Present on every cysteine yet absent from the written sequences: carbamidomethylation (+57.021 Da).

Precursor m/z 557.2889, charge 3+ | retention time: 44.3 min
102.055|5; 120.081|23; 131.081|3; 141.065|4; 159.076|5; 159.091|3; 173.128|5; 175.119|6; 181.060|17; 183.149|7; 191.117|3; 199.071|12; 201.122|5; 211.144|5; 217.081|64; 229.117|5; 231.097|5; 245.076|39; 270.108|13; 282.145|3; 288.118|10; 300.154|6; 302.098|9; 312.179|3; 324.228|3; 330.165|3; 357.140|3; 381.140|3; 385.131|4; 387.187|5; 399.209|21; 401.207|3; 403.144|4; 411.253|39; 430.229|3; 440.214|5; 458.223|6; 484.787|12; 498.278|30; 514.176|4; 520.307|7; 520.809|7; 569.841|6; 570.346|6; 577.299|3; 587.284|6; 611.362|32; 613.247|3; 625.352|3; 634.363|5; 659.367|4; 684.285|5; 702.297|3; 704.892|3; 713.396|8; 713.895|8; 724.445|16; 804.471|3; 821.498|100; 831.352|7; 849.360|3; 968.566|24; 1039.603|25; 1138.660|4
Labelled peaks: y1 +R at 175.12, y2 +H at 312.18, y3 +S at 399.21, y4 +V at 498.28, y5 +L at 611.36, y6 +L at 724.45, y7 +P at 821.50, y7^2 at 411.25, y8 +F at 968.57, y8^2 at 484.79, y9 +A at 1039.60, y9^2 at 520.31, y10^2 +V at 569.84, y11^2 +E at 634.36, y13^2 +GT at 713.40, b2 +DE at 245.08, b3 +G at 302.10, b4 +T at 403.14, b7 +EVA at 702.30, b8 +F at 849.36, y7-NH3 at 804.47, y11-H2O^2 at 625.35, b4-H2O at 385.13, b5-H2O at 514.18, b6-H2O at 613.25, b7-H2O at 684.29, b8-H2O at 831.35, a2 at 217.08, internal GT-CO at 131.08, internal GT-H2O at 141.07, internal GT at 159.08, internal PL-CO at 183.15, internal EV-CO at 201.12, internal PL at 211.14, internal EV at 229.12, internal TE at 231.10, internal EGT-H2O at 270.11, internal EVA-H2O at 282.15, internal EGT at 288.12, internal EVA at 300.15, internal PLL at 324.23, internal TEV at 330.17, internal GTEV at 387.19, internal TEVA at 401.21, immonium E at 102.06, immonium F at 120.08, y9^2+i at 520.81, y10^2+i at 570.35, y13^2+i at 713.90
Potential peptides:
#1 DEGTEVAFPLLVSHR, 99%
Modified residues: none | Intensity explained: 89% | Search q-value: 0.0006 | Specificity: one end was not made by the enzyme | Residues the ladder does not order: D1-E2

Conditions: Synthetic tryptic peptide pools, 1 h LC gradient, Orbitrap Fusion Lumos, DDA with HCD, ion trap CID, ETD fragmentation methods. Recorded for this sample: run type: standard; material: synthetic tryptic peptide pool. Tandem mass spectra were obtained by HCD. Sample: chemically synthesised peptides.